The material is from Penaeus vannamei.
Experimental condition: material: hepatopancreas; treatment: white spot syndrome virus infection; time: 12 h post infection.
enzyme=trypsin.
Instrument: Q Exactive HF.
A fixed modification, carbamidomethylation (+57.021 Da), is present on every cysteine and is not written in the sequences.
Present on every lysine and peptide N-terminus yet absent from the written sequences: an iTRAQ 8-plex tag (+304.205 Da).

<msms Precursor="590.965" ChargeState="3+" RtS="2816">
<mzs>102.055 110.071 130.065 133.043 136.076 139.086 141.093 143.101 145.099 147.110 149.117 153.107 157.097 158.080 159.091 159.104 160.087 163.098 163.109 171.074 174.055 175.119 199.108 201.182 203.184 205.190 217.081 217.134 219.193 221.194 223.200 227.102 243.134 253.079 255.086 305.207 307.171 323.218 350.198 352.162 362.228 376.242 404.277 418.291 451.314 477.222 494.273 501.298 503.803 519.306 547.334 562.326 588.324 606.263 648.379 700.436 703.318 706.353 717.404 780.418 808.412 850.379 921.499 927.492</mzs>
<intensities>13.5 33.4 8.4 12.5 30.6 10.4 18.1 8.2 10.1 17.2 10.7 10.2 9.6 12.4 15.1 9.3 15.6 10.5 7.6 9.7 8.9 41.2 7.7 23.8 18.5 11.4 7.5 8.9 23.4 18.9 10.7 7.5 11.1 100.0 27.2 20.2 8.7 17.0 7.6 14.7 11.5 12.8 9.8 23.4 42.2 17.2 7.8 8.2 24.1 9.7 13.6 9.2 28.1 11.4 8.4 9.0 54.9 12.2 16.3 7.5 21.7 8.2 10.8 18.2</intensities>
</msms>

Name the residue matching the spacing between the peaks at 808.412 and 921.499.
They sit 113.087 apart, and that matches leucine or isoleucine (L/I) (residue mass 113.084).

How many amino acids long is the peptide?
12 amino acid residues.

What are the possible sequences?
LETCLFPEAACR
Estimated confidence: 99%

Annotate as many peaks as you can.
175.119 (y1) | 477.222 (y4) | 606.263 (y5) | 703.318 (y6) | 352.162 (y6(2+)) | 850.379 (y7) | 418.291 (b1) | 547.334 (b2) | 648.379 (b3) | 808.412 (b4) | 921.499 (b5) | 780.418 (a4) | 102.055 (immonium E) | 133.043 (immonium C(cam))